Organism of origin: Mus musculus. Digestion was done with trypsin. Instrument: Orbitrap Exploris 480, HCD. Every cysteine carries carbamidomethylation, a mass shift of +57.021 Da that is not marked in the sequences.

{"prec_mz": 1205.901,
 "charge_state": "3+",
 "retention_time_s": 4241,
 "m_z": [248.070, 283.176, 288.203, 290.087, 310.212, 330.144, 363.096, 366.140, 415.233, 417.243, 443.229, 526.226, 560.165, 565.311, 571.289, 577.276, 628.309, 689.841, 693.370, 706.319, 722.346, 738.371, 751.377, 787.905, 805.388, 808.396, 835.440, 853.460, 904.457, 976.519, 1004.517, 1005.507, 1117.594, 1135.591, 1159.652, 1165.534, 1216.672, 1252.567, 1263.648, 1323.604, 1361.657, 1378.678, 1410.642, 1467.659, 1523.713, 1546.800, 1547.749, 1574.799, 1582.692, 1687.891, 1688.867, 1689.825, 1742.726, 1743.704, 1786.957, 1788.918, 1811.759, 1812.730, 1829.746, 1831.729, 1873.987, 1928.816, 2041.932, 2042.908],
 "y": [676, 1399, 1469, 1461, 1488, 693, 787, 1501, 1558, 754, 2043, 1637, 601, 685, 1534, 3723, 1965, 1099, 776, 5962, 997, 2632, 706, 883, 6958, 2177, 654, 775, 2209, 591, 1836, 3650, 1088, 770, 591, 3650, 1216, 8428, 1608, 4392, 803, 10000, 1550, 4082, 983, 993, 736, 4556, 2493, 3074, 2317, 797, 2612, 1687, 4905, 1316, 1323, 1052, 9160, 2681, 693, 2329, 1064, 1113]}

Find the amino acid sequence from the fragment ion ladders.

The precursor appears at m/z 1205.901 with charge 3+; its neutral mass is 3614.681 Da.

y fragments, read from the C-terminus, starting with one water and one proton (19.018):
y2 288.203: +269.185 = a gap (could be L/I + R, in either order)
y3 417.243: +129.040 = E
y4 577.276: +160.033 = C(+57.02)
y5 706.319: +129.043 = E
y6 805.388: +99.069 = V
y7 904.457: +99.069 = V
y8 1005.507: +101.050 = T
y9 1165.534: +160.027 = C(+57.02)
y10 1252.567: +87.033 = S
y11 1323.604: +71.037 = A
y12 1410.642: +87.038 = S
y13 1467.659: +57.017 = G
y14 1582.692: +115.033 = D
y15 1742.726: +160.034 = C(+57.02)
y16 1829.746: +87.020 = S
y17 1928.816: +99.070 = V
From: last y ion; to: whole peptide (MH+); difference: 1686.87 = a gap, not read here

Take a proton (1.007) as the start and read the b series from the N-terminus:
b? 330.144: +329.137 = a gap, not read here
b? 443.229: +113.085 = L/I
b? 571.289: +128.060 = Q
b? 628.309: +57.020 = G
b? 853.460: +225.151 = a gap (could be K + P, in either order)
b? 1135.591: +282.131 = a gap, not read here
b? 1263.648: +128.057 = Q
b? 1378.678: +115.030 = D
b? 1574.799: +196.121 = a gap (could be P + V, in either order)
b? 1687.891: +113.092 = L/I
b? 1786.957: +99.066 = V
b? 1873.987: +87.030 = S

Sequence with mass gaps: <329.137>LQG<225.151><282.131>QD<196.121>LVSCDGSASCTVVECE<269.185>. Leu and Ile weigh the same, so both are written L.

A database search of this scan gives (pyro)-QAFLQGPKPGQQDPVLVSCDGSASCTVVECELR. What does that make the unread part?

329.137 = (pyro)-QAF (calculated 329.138)
225.151 = PK (calculated 225.148)
282.131 = PGQ (calculated 282.133)
196.121 = PV (calculated 196.121)
269.185 = LR (calculated 269.185)
Whole peptide: calculated 3614.680 Da, measured 3614.681.

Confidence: 0.99
Ion assignments: internal-SC = 248.070 | internal-GPK = 283.176 | y2+ = 288.203 | internal-PVL = 310.212 | b3+ = 330.144 | internal-SCD = 363.096 | a4+ = 415.233 | y3+ = 417.243 | b4+ = 443.229 | internal-PGQQD = 526.226 | b5+ = 571.289 | y4+ = 577.276 | b6+ = 628.309 | b13++ = 689.841 | y5+ = 706.319 | b14++ = 738.371 | b15++ = 787.905 | y6+ = 805.388 | b8-H2O+ = 835.440 | b8+ = 853.460 | y7+ = 904.457 | y8+ = 1005.507 | b11+ = 1135.591 | y9+ = 1165.534 | y10+ = 1252.567 | b12+ = 1263.648 | y11+ = 1323.604 | b13-NH3+ = 1361.657 | b13+ = 1378.678 | y12+ = 1410.642 | y13+ = 1467.659 | a15+ = 1546.800 | b15+ = 1574.799 | y14+ = 1582.692 | b16+ = 1687.891 | y15+ = 1742.726 | b17+ = 1786.957 | y16-NH3+ = 1812.730 | y16+ = 1829.746 | b18+ = 1873.987 | y17+ = 1928.816